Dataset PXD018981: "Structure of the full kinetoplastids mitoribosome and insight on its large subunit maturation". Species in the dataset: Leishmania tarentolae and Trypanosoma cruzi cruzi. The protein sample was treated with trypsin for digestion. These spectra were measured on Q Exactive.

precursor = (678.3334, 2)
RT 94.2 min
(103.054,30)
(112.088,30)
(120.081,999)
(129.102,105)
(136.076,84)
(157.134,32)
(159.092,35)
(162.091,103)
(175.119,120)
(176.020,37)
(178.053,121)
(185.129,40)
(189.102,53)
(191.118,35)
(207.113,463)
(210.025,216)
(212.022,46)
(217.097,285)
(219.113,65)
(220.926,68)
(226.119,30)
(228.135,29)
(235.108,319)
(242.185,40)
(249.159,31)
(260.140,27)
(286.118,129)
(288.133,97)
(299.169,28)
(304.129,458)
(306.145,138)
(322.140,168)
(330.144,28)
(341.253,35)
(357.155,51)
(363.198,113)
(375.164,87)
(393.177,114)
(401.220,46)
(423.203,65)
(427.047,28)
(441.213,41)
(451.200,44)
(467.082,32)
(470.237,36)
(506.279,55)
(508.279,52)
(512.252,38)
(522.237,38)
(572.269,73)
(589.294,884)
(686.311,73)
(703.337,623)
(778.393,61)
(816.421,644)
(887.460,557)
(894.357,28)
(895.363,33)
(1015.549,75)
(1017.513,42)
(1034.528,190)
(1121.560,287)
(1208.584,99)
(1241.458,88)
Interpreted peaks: y_1 (175.12), y_3 (363.20), y_5 (589.29), y_6 (703.34), y_7 (816.42), y_8 (887.46), y_9 (1034.53), y_10 (1121.56), y_11 (1208.58), b_2 (235.11), b_3 (322.14), y_5-NH3 (572.27), y_6-NH3 (686.31), b_2-H2O (217.10), b_3-H2O (304.13), b_4-H2O (451.20), b_5-H2O (522.24), a_2 (207.11), int AL-CO (157.13), int AL (185.13), int FA-CO (191.12), int FA (219.11), int LN (228.14), int SFA-H2O (288.13), int ALN (299.17), int SFA (306.15), int SSFA (393.18), imm. R-NH3 (112.09), imm. F (120.08)
Putative peptide: FSSFALNPETSR
ID confidence: 99%
Alternative assignments: n/a
Modified residues: none
Precursor mass error: +0.4 ppm
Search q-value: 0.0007
Protein: 39S ribosomal protein L28, mitochondrial (LtaPh_3027400, A0A640KN30)
Order not fixed by the main ion series: P8-E9, T10-S11